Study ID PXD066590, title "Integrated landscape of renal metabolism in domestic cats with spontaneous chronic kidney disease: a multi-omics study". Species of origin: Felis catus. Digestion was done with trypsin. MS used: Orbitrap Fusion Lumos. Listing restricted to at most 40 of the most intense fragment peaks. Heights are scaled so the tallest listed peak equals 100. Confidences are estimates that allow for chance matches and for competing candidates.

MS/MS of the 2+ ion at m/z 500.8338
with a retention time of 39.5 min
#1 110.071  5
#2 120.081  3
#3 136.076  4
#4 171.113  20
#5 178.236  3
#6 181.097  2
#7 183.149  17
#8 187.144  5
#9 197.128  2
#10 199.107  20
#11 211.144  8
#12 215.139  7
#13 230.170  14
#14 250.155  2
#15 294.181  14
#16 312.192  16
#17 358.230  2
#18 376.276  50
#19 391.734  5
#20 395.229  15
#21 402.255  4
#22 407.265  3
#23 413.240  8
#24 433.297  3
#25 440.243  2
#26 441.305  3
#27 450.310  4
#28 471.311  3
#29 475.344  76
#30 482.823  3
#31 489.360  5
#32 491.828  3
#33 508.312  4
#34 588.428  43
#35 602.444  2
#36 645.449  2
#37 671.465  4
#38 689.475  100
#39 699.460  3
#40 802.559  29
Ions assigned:
376.276  y1 +K(tmt)
475.344  y2 +V
588.428  y3 +I
689.475  y4 +T
802.559  y5 +I
450.310  y6^2 +P
199.107  b2 +TP
312.192  b3 +I
413.240  b4 +T
671.465  y4-H2O
441.305  y6-H2O^2
181.097  b2-H2O
294.181  b3-H2O
395.229  b4-H2O
508.312  b5-H2O
171.113  a2
491.828  parent-H2O^2
183.149  int. PI-CO
187.144  int. IT-CO
197.128  int. IT-H2O
211.144  int. PI
215.139  int. IT
230.170  cleaved tag
Rank 1: TPITIVK(tmt)
Reliability: high, 99%
Calculated monoisotopic mass: 999.6531 Da
Share of listed intensity explained: 90%
Bond coverage: 6 of 6
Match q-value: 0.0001
Species: Felis catus
Measured neutral mass: 999.653 Da
Order not fixed by the main ion series: none